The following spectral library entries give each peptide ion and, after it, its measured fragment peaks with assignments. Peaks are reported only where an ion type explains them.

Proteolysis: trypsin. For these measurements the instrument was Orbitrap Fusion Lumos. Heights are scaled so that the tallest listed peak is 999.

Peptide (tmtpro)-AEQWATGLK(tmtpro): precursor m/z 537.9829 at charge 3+
m/z=159.091; I=483; assignment=Imm-W
m/z=376.250; I=162; assignment=b(1)
m/z=451.318; I=636; assignment=y(1)
m/z=505.293; I=265; assignment=b(2)
m/z=564.403; I=220; assignment=y(2)
m/z=605.355; I=94; assignment=a(3)
m/z=621.423; I=263; assignment=y(3)
m/z=633.351; I=999; assignment=b(3)
m/z=722.471; I=237; assignment=y(4)
m/z=775.501; I=41; assignment=y(5)-H2O
m/z=793.507; I=51; assignment=y(5)
m/z=819.429; I=110; assignment=b(4)
P(correct): 99%